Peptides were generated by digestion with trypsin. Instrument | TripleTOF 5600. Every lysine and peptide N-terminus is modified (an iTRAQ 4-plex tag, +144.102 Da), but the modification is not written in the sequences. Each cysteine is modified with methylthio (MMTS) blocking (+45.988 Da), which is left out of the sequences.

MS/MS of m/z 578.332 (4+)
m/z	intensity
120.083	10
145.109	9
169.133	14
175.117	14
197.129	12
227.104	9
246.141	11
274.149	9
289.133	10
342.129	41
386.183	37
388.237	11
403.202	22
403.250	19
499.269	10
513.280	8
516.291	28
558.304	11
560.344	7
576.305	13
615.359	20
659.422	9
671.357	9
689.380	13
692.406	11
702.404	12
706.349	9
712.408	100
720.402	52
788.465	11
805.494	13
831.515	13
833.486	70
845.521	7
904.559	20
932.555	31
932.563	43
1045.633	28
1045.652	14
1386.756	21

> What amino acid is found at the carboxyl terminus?
R (arginine).

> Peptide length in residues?
The peptide has 18 residues.

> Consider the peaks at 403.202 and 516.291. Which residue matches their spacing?
Subtraction gives 113.089, which matches the residue mass of leucine or isoleucine (L/I) (113.084).

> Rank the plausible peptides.
ESSKLVLPEDVLPVLPMR (prob. 99%)

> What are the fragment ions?
whole tag = 145.11; y1 = 175.12; b1 = 274.15; y2-NH3 = 289.13; int. PED = 342.13; y3-NH3 = 386.18; y3 = 403.20; y4-NH3 = 499.27; y4 = 516.29; int. SSKL = 560.34; y10-NH3^2 = 576.31; y5 = 615.36; a4 = 692.41; b4-H2O = 702.40; y6 = 712.41; b4 = 720.40; a5 = 805.49; b5 = 833.49; a6 = 904.56; b6 = 932.56; b7 = 1045.65; b10 = 1386.76

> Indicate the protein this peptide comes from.
Lon protease (lon-2, B7J6T4), residues 10 to 27.